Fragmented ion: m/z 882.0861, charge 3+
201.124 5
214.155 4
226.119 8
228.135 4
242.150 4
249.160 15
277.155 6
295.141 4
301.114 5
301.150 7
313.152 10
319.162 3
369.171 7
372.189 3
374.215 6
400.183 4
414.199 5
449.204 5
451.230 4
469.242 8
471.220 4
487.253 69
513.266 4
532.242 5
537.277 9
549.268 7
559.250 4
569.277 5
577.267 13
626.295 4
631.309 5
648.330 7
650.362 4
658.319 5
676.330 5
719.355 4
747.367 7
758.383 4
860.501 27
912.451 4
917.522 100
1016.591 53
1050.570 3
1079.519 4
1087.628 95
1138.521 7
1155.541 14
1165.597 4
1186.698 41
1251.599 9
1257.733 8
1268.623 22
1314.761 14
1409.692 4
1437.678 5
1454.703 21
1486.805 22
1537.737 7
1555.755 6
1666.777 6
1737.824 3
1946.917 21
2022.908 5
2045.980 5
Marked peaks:
y4	319.162
y6	487.253
b2	242.150
b8	912.451
b10	1155.541
b11	1268.623
b12	1454.703
b13	1555.755
b19 2+	1079.519
y4-H2O	301.150
y5-H2O	372.189
y6-H2O	469.242
b10-NH3	1138.521
b11-NH3	1251.599
b11-NH3 2+	626.295
b12-NH3	1437.678
b13-H2O	1537.737
b14-H2O	1666.777
b15-H2O	1737.824
a2	214.155
internal PAG	226.119
internal PAGS	313.152
Sequence: QIQADRAEQDLWTEATDSVPAGSGV - very likely, 90%
Molecular formula: C111H174N32O43; Intensity explained: 29%; Bonds covered: 8 of 24; Protein's organism: Streptomyces rimosus; Order taken from the database: Q1-I2, Q3-E8, Q9-D10, E14-V19, P20-A21, G22-V25

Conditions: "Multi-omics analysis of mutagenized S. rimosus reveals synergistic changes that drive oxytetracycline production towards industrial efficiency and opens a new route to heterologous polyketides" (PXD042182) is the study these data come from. This one is from Streptomyces rimosus subsp. rimosus. The sample: material: cells. Enzyme used for proteolysis: trypsin. Acquisition was done on Q Exactive HF. Fragments with a clear isotope pattern were recalculated as singly charged ions.